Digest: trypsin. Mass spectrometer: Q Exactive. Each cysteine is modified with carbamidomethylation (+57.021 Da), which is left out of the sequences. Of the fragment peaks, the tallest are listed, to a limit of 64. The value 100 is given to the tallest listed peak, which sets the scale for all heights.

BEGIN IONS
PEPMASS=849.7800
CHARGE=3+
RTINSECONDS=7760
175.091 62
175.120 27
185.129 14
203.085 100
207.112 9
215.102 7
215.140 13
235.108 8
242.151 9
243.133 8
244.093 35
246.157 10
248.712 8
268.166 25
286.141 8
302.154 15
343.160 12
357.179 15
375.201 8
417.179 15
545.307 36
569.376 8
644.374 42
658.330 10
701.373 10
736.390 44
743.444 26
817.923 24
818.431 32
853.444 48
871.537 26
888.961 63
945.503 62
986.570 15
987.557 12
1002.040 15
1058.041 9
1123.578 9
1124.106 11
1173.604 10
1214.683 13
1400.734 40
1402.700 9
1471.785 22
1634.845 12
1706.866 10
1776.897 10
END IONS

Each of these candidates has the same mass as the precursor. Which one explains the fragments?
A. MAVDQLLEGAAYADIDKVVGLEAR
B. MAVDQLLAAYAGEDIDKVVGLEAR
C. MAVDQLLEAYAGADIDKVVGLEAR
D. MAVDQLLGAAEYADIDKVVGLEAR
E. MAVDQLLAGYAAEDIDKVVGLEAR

Option B: MAVDQLLAAYAGEDIDKVVGLEAR. The b and y ion matches total 18 for A, 24 for B, 18 for C, 18 for D and 19 for E.

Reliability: 0.99
Fragment ions:
203.09	b(2)
888.96	y(17) 2+
175.09	a(2)
945.50	y(18) 2+
853.44	y(16) 2+
736.39	y(14) 2+
644.37	y(6)
1400.73	y(13)
545.31	y(5)
244.09	int(DQ)
818.43	y(15) 2+ 13C
175.12	y(1)
743.44	y(7)
871.54	y(8)
817.92	y(15) 2+
1471.79	y(14)
1002.04	y(19) 2+
417.18	b(4)
302.15	b(3)
986.57	y(9)
357.18	int(DQL)
185.13	int(LA)
215.14	int(LE-CO)
1214.68	y(11)
343.16	int(VDQ)
1634.85	y(15)
246.16	y(2)
1776.90	y(17)
658.33	b(6)
242.15	int(QL)
207.11	int(AY-CO)
1123.58	y(21) 2+
286.14	int(AVD)
375.20	y(3)
243.13	int(LE)
235.11	int(AY)
215.10	int(VD)